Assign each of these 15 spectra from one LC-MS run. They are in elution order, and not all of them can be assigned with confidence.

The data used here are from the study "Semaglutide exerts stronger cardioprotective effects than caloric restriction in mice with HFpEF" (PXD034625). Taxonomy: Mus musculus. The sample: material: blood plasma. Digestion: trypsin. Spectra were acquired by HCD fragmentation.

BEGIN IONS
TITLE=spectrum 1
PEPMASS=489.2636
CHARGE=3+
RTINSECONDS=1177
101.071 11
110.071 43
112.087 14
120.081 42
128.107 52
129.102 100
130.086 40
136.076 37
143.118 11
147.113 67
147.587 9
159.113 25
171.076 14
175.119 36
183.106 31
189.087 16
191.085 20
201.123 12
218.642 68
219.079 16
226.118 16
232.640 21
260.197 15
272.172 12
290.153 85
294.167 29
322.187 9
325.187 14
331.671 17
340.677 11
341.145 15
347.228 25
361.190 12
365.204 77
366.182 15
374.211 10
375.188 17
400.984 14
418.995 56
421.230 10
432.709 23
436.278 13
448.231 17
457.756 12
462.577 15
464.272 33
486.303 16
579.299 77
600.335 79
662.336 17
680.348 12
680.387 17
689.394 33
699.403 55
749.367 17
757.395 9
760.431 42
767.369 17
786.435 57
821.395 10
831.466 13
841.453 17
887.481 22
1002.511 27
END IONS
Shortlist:
1) RHAVDTSVN[-17.0265]GVSIK, probability 70%
Identified fragments:
- 147.11: y1 +K
- 260.20: y2 +I
- 347.23: y3 +S
- 600.34: y6 +N[-17.0265]GV
- 699.40: y7 +V
- 786.44: y8 +S
- 887.48: y9 +T
- 1002.51: y10 +D
- 294.17: b2 +RH
- 147.59: b2++
- 365.20: b3 +A
- 183.11: b3++
- 464.27: b4 +V
- 232.64: b4++
- 579.30: b5 +D
- 290.15: b5++
- 680.35: b6 +T
- 340.68: b6++
- 129.10: y1-H2O
- 130.09: y1-NH3
- 662.34: b6-H2O
- 331.67: b6-H2O++
- 749.37: b7-H2O
- 375.19: b7-H2O++
- 436.28: a4
- 171.08: int(TS-H2O)
- 189.09: int(TS)
- 201.12: int(SI)
- 341.15: int(SVN[-17.0265]G)
- 110.07: Imm-H
- 112.09: Imm-R-NH3

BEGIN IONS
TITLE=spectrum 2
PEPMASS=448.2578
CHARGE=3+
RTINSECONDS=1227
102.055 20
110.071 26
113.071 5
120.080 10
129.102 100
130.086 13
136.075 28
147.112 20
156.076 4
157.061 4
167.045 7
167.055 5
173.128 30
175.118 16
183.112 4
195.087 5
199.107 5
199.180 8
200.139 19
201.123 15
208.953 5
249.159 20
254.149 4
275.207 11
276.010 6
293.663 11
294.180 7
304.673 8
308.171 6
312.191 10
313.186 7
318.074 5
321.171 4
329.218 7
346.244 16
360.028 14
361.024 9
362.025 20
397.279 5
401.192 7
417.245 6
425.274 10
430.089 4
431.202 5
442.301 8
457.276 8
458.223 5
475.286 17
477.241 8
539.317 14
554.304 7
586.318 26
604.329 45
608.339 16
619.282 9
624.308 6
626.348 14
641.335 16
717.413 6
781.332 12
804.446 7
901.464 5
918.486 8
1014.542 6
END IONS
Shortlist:
1) KSLLN[-17.0265]SLEEAKK, probability 55%
Identified fragments:
- 147.11: y1 +K
- 275.21: y2 +K
- 346.24: y3 +A
- 475.29: y4 +E
- 604.33: y5 +E
- 717.41: y6 +L
- 804.45: y7 +S
- 901.46: y8 +N[-17.0265]
- 1014.54: y9 +L
- 329.22: b3 +KSL
- 442.30: b4 +L
- 539.32: b5 +N[-17.0265]
- 626.35: b6 +S
- 129.10: y1-H2O
- 130.09: y1-NH3
- 457.28: y4-H2O
- 586.32: y5-H2O
- 293.66: y5-H2O++
- 199.11: b2-NH3
- 312.19: b3-NH3
- 425.27: b4-NH3
- 608.34: b6-H2O
- 304.67: b6-H2O++
- 458.22: int(EEAK)
- 102.06: Imm-E

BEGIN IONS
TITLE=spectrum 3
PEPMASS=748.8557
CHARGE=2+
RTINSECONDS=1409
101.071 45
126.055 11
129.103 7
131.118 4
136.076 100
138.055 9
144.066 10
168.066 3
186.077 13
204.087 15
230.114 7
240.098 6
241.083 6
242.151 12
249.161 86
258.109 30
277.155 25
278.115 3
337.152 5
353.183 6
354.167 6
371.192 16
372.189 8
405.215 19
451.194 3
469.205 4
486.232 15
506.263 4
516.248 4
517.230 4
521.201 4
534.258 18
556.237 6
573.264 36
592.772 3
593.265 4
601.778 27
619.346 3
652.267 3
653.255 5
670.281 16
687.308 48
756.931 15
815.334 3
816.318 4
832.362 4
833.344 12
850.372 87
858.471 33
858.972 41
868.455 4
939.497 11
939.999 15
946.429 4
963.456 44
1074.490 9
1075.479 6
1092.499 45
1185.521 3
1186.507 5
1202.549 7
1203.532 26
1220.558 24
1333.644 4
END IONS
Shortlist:
1) YLQEIYNSNN[-17.0265]QK, probability 45%
2) YLQEIYNSNNQ[-17.0265]K, probability 15%
3) YLQEIYNSN[-17.0265]NQK, probability 15%
The site of the modification is ambiguous.
Identified fragments under the best match:
- 372.19: y3 +N[-17.0265]QK
- 486.23: y4 +N
- 573.26: y5 +S
- 687.31: y6 +N
- 850.37: y7 +Y
- 963.46: y8 +I
- 1092.50: y9 +E
- 1220.56: y10 +Q
- 1333.64: y11 +L
- 277.16: b2 +YL
- 405.22: b3 +Q
- 534.26: b4 +E
- 129.10: y1-H2O
- 469.21: y4-NH3
- 556.24: y5-NH3
- 670.28: y6-NH3
- 832.36: y7-H2O
- 833.34: y7-NH3
- 946.43: y8-NH3
- 1074.49: y9-H2O
- 1075.48: y9-NH3
- 1202.55: y10-H2O
- 1203.53: y10-NH3
- 601.78: y10-H2O++
- 516.25: b4-H2O
- 517.23: b4-NH3
- 249.16: a2
- 506.26: a4
- 230.11: int(QE-CO)
- 240.10: int(QE-H2O)
- 242.15: int(LQ)
- 258.11: int(QE)
- 278.12: int(YN)
- 353.18: int(LQE-H2O)
- 371.19: int(LQE)
- 101.07: Imm-Q
- 136.08: Imm-Y

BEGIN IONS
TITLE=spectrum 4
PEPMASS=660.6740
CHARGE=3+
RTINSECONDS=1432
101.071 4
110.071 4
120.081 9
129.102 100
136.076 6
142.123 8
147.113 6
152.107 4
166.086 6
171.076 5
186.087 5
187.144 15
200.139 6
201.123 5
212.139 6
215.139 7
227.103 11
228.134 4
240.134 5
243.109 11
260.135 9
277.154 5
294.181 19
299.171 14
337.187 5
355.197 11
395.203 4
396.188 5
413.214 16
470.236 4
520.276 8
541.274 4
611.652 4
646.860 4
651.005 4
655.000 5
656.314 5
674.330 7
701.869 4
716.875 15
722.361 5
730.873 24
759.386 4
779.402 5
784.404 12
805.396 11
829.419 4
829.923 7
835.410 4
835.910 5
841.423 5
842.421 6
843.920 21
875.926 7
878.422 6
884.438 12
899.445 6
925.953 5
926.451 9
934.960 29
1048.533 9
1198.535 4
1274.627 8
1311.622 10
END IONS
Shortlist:
1) [+26.0157]-SGKNPNHFRPEGLPEKF, probability 85%
Precursor mass error: -0.6 ppm; Cleavages seen: 8 of 16
Identified fragments:
- 166.09: y1 +F
- 294.18: y2 +K
- 520.28: y4 +PE
- 784.40: y13++
- 841.42: y14++ +N
- 171.08: b2 +[+26.0157]-SG
- 299.17: b3 +K
- 413.21: b4 +N
- 674.33: b12++
- 730.87: b13++ +L
- 779.40: b14++ +P
- 843.92: b15++ +E
- 277.15: y2-NH3
- 899.45: y8-NH3
- 395.20: b4-H2O
- 396.19: b4-NH3
- 722.36: b13-NH3++
- 835.41: b15-NH3++
- 655.00: precursor-NH3+++
- 337.19: int(PEK-H2O)
- 355.20: int(PEK)
- 110.07: Imm-H
- 120.08: Imm-F
- 835.91: b15-NH3++ isotope

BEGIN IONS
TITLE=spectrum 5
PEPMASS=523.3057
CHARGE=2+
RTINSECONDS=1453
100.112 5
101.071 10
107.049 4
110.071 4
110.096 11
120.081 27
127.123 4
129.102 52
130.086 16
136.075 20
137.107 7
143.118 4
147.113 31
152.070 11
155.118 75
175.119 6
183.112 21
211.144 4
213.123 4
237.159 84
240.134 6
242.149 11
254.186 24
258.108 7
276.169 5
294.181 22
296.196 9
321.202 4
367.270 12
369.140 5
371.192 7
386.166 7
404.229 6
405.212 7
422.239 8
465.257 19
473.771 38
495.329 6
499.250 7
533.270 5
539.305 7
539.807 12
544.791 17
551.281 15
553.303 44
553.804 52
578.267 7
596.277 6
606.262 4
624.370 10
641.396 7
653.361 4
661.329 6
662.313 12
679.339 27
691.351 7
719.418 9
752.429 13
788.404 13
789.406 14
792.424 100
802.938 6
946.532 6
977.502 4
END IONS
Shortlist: unassigned

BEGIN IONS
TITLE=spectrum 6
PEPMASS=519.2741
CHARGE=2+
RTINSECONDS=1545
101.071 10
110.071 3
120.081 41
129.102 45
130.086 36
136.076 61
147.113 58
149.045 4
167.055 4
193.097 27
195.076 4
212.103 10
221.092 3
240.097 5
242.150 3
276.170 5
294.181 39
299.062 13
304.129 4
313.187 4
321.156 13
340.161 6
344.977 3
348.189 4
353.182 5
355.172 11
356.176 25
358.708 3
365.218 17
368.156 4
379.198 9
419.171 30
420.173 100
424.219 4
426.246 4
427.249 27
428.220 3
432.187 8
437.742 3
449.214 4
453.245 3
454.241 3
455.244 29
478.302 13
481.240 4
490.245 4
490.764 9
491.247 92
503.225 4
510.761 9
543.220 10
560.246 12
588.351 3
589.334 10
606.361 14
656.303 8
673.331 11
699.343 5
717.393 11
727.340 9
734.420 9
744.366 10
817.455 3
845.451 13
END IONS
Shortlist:
1) GYT[-18.0106]QQLAFK, probability 90%
Precursor mass error: -0.5 ppm; Cleavages seen: 8 of 8
Identified fragments:
- 147.11: y1 +K
- 294.18: y2 +F
- 365.22: y3 +A
- 478.30: y4 +L
- 606.36: y5 +Q
- 734.42: y6 +Q
- 817.46: y7 +T[-18.0106]
- 490.76: y8++ +Y
- 221.09: b2 +GY
- 304.13: b3 +T[-18.0106]
- 432.19: b4 +Q
- 560.25: b5 +Q
- 673.33: b6 +L
- 744.37: b7 +A
- 129.10: y1-H2O
- 130.09: y1-NH3
- 276.17: y2-H2O
- 348.19: y3-NH3
- 589.33: y5-NH3
- 717.39: y6-NH3
- 543.22: b5-NH3
- 656.30: b6-NH3
- 727.34: b7-NH3
- 193.10: a2
- 510.76: precursor-NH3++
- 212.10: int(T[-18.0106]Q)
- 242.15: int(QL)
- 313.19: int(QLA)
- 340.16: int(T[-18.0106]QQ)
- 453.25: int(T[-18.0106]QQL)
- 503.23: int(YT[-18.0106]QQ)
- 101.07: Imm-Q
- 120.08: Imm-F
- 136.08: Imm-Y

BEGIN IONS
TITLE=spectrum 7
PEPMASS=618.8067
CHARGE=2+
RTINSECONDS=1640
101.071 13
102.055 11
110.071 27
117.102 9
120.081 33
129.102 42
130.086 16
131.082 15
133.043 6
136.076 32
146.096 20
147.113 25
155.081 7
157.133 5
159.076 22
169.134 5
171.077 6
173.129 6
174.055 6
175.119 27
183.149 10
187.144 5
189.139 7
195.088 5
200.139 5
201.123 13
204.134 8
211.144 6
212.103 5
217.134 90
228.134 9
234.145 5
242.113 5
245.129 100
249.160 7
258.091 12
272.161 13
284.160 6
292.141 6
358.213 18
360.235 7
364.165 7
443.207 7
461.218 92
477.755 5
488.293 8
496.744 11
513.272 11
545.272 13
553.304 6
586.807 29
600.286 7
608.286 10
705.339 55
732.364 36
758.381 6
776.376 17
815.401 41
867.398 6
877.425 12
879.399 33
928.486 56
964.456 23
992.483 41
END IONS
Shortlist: unidentified

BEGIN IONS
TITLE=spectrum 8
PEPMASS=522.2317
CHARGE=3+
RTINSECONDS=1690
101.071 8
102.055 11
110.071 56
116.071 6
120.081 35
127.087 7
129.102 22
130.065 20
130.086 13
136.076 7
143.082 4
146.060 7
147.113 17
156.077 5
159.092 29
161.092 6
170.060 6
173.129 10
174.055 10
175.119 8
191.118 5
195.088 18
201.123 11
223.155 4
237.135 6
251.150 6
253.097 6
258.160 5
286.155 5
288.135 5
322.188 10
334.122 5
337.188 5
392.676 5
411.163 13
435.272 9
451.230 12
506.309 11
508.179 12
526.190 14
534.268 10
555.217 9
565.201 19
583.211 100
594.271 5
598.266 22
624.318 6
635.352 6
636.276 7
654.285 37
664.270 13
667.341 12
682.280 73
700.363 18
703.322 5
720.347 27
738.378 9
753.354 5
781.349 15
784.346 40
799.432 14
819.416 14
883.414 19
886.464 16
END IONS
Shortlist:
1) HGTDDGVVWM[+15.9949]NW[+3.9949]K, probability 90%
Precursor mass error: -2.8 ppm; Cleavages seen: 10 of 12
Identified fragments:
- 147.11: y1 +K
- 337.19: y2 +W[+3.9949]
- 451.23: y3 +N
- 598.27: y4 +M[+15.9949]
- 784.35: y5 +W
- 392.68: y5++
- 883.41: y6 +V
- 195.09: b2 +HG
- 411.16: b4 +TD
- 526.19: b5 +D
- 583.21: b6 +G
- 682.28: b7 +V
- 781.35: b8 +V
- 129.10: y1-H2O
- 130.09: y1-NH3
- 534.27: y4-CH4SO
- 720.35: y5-CH4SO
- 819.42: y6-CH4SO
- 508.18: b5-H2O
- 565.20: b6-H2O
- 664.27: b7-H2O
- 555.22: a6
- 654.29: a7
- 753.35: a8
- 258.16: int(VW-CO)
- 286.16: int(VW)
- 334.12: int(WM[+15.9949])
- 110.07: Imm-H
- 159.09: Imm-W

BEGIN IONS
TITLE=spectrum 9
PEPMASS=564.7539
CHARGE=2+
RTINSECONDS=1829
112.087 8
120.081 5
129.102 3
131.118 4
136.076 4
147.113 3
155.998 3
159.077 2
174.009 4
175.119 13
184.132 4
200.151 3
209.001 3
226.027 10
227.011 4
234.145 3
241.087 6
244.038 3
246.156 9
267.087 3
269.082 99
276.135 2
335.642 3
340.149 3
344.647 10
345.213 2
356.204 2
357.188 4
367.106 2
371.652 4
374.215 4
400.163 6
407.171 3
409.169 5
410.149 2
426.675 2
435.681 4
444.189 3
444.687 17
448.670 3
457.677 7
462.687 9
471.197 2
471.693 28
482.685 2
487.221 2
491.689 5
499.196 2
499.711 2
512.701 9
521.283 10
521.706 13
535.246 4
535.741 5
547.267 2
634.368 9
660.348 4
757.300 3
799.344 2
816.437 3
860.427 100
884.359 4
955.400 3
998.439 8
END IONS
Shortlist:
1) LQAEIFQAR, carrying an iron(III) ion in place of three protons (+52.911 Da) at an undetermined site, probability 40%
Identified fragments:
- 175.12: y1 +R
- 246.16: y2 +A
- 374.22: y3 +Q
- 521.28: y4 +F
- 634.37: y5 +I
- 356.20: y3-H2O
- 357.19: y3-NH3
- 112.09: Imm-R-NH3
- 120.08: Imm-F

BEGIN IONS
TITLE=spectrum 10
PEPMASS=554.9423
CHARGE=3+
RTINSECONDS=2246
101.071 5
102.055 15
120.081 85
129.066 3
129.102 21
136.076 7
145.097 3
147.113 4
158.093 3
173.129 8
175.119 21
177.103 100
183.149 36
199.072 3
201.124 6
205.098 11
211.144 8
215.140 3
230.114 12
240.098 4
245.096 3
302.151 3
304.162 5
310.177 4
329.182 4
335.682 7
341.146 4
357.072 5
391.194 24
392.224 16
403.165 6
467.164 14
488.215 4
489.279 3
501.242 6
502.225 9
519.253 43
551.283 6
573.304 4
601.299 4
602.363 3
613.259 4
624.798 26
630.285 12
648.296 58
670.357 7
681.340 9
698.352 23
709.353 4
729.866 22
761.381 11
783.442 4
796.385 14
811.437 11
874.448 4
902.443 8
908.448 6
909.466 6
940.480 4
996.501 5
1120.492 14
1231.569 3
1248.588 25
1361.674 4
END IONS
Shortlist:
1) GFPIKD[-18.0106]DFLEQSER, probability 45%
2) GFPIKDD[-18.0106]FLEQSER, probability 45%
The site of the modification is ambiguous.
Identified fragments under the best match:
- 175.12: y1 +R
- 304.16: y2 +E
- 391.19: y3 +S
- 519.25: y4 +Q
- 648.30: y5 +E
- 761.38: y6 +L
- 908.45: y7 +F
- 1120.49: y9 +D[-18.0106]D
- 1248.59: y10 +K
- 624.80: y10++
- 1361.67: y11 +I
- 681.34: y11++
- 729.87: y12++ +P
- 205.10: b2 +GF
- 302.15: b3 +P
- 902.44: b8
- 158.09: y1-NH3
- 501.24: y4-H2O
- 502.23: y4-NH3
- 630.29: y5-H2O
- 1231.57: y10-NH3
- 177.10: a2
- 874.45: a8
- 183.15: int(PI-CO)
- 211.14: int(PI)
- 341.15: int(KD[-18.0106]D)
- 488.22: int(KD[-18.0106]DF)
- 551.28: int(PIKD[-18.0106]D)
- 698.35: int(PIKD[-18.0106]DF)
- 101.07: Imm-Q
- 102.06: Imm-E
- 120.08: Imm-F

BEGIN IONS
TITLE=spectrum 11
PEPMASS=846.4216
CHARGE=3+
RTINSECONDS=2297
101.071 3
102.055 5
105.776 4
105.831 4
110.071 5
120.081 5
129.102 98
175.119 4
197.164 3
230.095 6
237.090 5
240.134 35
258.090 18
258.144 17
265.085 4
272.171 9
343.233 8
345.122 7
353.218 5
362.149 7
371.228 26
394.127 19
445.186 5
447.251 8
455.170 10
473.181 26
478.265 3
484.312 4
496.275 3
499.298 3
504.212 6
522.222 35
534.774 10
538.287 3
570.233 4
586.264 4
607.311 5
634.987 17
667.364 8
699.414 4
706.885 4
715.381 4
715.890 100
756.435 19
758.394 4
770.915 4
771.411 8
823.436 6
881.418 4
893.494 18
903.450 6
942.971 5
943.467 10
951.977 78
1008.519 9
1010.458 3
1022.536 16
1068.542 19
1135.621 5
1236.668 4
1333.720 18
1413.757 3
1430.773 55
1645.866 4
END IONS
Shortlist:
1) C[+47.9847]IEKIPC[+57.0215]SQPPTIEHGSINLPR, probability 85%
Precursor mass error: +0.6 ppm; Cleavages seen: 17 of 21
Identified fragments:
- 175.12: y1 +R
- 272.17: y2 +P
- 499.30: y4 +NL
- 699.41: y6 +SI
- 756.44: y7 +G
- 893.49: y8 +H
- 447.25: y8++
- 1022.54: y9 +E
- 1135.62: y10 +I
- 1236.67: y11 +T
- 1333.72: y12 +P
- 667.36: y12++
- 1430.77: y13 +P
- 715.89: y13++
- 1645.87: y15 +SQ
- 823.44: y15++
- 903.45: y16++ +C[+57.0215]
- 951.98: y17++ +P
- 1008.52: y18++ +I
- 715.38: y19+++ +K
- 758.39: y20+++ +E
- 265.09: b2 +C[+47.9847]I
- 394.13: b3 +E
- 522.22: b4 +K
- 1413.76: y13-NH3
- 706.89: y13-H2O++
- 770.92: y14-H2O++
- 771.41: y14-NH3++
- 942.97: y17-H2O++
- 943.47: y17-NH3++
- 504.21: b4-H2O
- 237.09: a2
- 230.10: int(PC[+57.0215]-CO)
- 240.13: int(EK-H2O)
- 258.09: int(PC[+57.0215])
- 258.14: int(EK)
- 345.12: int(PC[+57.0215]S)
- 353.22: int(IEK-H2O)
- 371.23: int(IEK)
- 473.18: int(PC[+57.0215]SQ)
- 484.31: int(IEKI)
- 538.29: int(PPTIE)
- 570.23: int(PC[+57.0215]SQP)
- 101.07: Imm-Q
- 102.06: Imm-E
- 110.07: Imm-H

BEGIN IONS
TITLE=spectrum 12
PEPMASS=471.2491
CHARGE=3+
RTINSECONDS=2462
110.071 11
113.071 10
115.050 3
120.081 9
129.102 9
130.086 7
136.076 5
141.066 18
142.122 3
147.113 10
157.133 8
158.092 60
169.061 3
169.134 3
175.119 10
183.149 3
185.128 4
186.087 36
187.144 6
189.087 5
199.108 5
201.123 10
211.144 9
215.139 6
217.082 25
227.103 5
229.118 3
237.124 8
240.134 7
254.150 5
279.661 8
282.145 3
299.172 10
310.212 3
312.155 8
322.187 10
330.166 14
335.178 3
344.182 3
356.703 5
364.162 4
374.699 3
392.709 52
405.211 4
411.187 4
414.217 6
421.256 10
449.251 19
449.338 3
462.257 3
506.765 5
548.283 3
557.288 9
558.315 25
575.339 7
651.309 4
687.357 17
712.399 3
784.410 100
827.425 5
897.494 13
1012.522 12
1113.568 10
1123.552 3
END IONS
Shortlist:
1) NAITDLPEHVFR, probability 99%
Precursor mass error: -0.1 ppm; Cleavages seen: 10 of 11
Identified fragments:
- 175.12: y1 +R
- 322.19: y2 +F
- 421.26: y3 +V
- 558.32: y4 +H
- 279.66: y4++
- 687.36: y5 +E
- 344.18: y5++
- 784.41: y6 +P
- 392.71: y6++
- 897.49: y7 +L
- 449.25: y7++
- 1012.52: y8 +D
- 506.77: y8++
- 1113.57: y9 +T
- 557.29: y9++
- 186.09: b2 +NA
- 299.17: b3 +I
- 335.18: y5-H2O++
- 548.28: y9-H2O++
- 169.06: b2-NH3
- 282.15: b3-NH3
- 158.09: a2
- 157.13: int(AI-CO)
- 183.15: int(LP-CO)
- 185.13: int(AI)
- 187.14: int(IT-CO)
- 189.09: int(TD-CO)
- 199.11: int(PE-CO)
- 201.12: int(DL-CO)
- 211.14: int(LP)
- 215.14: int(IT)
- 217.08: int(TD)
- 227.10: int(PE)
- 229.12: int(DL)
- 312.16: int(ITD-H2O)
- 330.17: int(ITD)
- 364.16: int(PEH)
- 110.07: Imm-H
- 120.08: Imm-F

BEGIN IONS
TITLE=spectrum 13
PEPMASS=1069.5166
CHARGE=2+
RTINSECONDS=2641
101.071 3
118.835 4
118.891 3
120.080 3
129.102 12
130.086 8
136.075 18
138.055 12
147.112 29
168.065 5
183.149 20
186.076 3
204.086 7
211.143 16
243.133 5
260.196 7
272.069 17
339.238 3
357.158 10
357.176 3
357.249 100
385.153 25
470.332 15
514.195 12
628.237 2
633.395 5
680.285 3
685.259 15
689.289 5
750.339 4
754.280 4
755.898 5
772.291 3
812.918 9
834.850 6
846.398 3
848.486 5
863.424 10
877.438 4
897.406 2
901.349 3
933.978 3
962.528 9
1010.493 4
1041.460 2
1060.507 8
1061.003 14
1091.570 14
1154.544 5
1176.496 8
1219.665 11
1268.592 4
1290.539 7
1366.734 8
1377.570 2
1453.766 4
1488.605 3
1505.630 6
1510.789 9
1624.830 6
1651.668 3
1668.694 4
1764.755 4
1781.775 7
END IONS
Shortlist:
1) C[+57.0215]Q[-17.0265]LENGSFKENSQYLPIK, probability 90%
Precursor mass error: +1.7 ppm; Cleavages seen: 16 of 17
Identified fragments:
- 147.11: y1 +K
- 260.20: y2 +I
- 357.25: y3 +P
- 470.33: y4 +L
- 633.40: y5 +Y
- 848.49: y7 +SQ
- 962.53: y8 +N
- 1091.57: y9 +E
- 1219.67: y10 +K
- 1366.73: y11 +F
- 1453.77: y12 +S
- 1510.79: y13 +G
- 755.90: y13++
- 1624.83: y14 +N
- 812.92: y14++
- 877.44: y15++ +E
- 933.98: y16++ +L
- 272.07: b2 +C[+57.0215]Q[-17.0265]
- 385.15: b3 +L
- 514.20: b4 +E
- 628.24: b5 +N
- 685.26: b6 +G
- 772.29: b7 +S
- 1176.50: b10 +FKE
- 1290.54: b11 +N
- 1377.57: b12 +S
- 689.29: b12++
- 1505.63: b13 +Q
- 1668.69: b14 +Y
- 834.85: b14++
- 1781.78: b15 +L
- 129.10: y1-H2O
- 130.09: y1-NH3
- 339.24: y3-H2O
- 754.28: b7-H2O
- 901.35: b8-H2O
- 680.29: b12-H2O++
- 1488.61: b13-NH3
- 1651.67: b14-NH3
- 1764.76: b15-NH3
- 357.16: a3
- 1060.51: precursor-H2O++
- 1061.00: precursor-NH3++
- 183.15: int(LP-CO)
- 211.14: int(LP)
- 243.13: int(LE)
- 357.18: int(LEN)
- 101.07: Imm-Q
- 120.08: Imm-F
- 136.08: Imm-Y

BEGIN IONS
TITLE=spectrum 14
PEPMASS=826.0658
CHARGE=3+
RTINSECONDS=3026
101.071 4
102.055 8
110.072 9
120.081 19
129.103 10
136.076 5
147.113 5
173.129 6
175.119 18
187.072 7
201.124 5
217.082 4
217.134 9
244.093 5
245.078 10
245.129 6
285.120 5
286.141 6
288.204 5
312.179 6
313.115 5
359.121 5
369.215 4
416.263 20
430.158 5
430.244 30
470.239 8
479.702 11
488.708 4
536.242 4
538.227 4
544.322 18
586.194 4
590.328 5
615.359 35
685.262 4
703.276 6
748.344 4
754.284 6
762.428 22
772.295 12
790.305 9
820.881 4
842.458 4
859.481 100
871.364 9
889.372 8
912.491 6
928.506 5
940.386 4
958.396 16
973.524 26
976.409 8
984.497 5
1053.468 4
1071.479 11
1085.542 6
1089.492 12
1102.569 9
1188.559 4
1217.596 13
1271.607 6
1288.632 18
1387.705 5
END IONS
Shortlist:
1) VSN[-17.0265]GAGSM[+15.9949]SVSLVADENPFAQGALR, probability 65%
Identified fragments:
- 175.12: y1 +R
- 288.20: y2 +L
- 416.26: y4 +GA
- 544.32: y5 +Q
- 615.36: y6 +A
- 762.43: y7 +F
- 859.48: y8 +P
- 430.24: y8++
- 973.52: y9 +N
- 1102.57: y10 +E
- 1217.60: y11 +D
- 1288.63: y12 +A
- 1387.71: y13 +V
- 703.28: b8
- 790.31: b9 +S
- 889.37: b10 +V
- 976.41: b11 +S
- 1089.49: b12 +L
- 1188.56: b13 +V
- 842.46: y8-NH3
- 1085.54: y10-NH3
- 1271.61: y12-NH3
- 538.23: b7-H2O
- 685.26: b8-H2O
- 772.30: b9-H2O
- 871.36: b10-H2O
- 958.40: b11-H2O
- 1071.48: b12-H2O
- 173.13: int(SL-CO)
- 187.07: int(AD)
- 201.12: int(SL)
- 217.08: int(DE-CO)
- 217.13: int(PF-CO)
- 244.09: int(EN)
- 245.08: int(DE)
- 245.13: int(PF)
- 286.14: int(VAD)
- 313.12: int(SN[-17.0265]GA)
- 359.12: int(DEN)
- 430.16: int(ADEN)
- 101.07: Imm-Q
- 102.06: Imm-E
- 120.08: Imm-F

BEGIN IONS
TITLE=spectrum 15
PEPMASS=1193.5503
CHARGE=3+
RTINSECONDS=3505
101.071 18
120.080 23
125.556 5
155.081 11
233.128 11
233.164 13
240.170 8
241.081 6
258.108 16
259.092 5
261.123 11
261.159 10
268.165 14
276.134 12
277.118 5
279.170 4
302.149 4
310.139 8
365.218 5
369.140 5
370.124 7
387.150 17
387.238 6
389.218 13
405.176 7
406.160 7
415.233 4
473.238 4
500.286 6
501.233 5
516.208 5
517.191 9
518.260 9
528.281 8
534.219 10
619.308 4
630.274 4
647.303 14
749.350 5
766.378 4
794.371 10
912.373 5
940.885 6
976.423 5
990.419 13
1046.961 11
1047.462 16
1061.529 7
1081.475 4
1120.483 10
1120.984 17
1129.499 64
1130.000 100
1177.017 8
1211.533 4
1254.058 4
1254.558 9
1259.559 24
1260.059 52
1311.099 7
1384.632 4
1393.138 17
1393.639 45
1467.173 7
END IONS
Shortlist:
1) LFQEEFPGIPYPPDAAVEC[+57.0215]HRGEC[+57.0215]QSEGVLF, probability 90%
Precursor mass error: +0.2 ppm; Cleavages seen: 8 of 30
Identified fragments:
- 279.17: y2 +LF
- 1129.50: y20++
- 1259.56: y22++ +PY
- 1393.14: y25++ +PGI
- 261.16: b2 +LF
- 389.22: b3 +Q
- 518.26: b4 +E
- 647.30: b5 +E
- 794.37: b6 +F
- 1061.53: b9 +PGI
- 1120.98: y20-NH3++
- 1384.63: y25-NH3++
- 501.23: b4-NH3
- 630.27: b5-NH3
- 233.16: a2
- 619.31: a5
- 766.38: a6
- 258.11: int(DAA)
- 268.17: int(PGI)
- 302.15: int(FPG)
- 310.14: int(PPD)
- 365.22: int(PGIP)
- 369.14: int(QEE-H2O)
- 387.15: int(QEE)
- 405.18: int(FQE)
- 406.16: int(EEF)
- 415.23: int(FPGI)
- 528.28: int(PGIPY)
- 534.22: int(FQEE)
- 101.07: Imm-Q
- 120.08: Imm-F
- 1130.00: y20++ isotope
- 1260.06: y22++ isotope
- 1393.64: y25++ isotope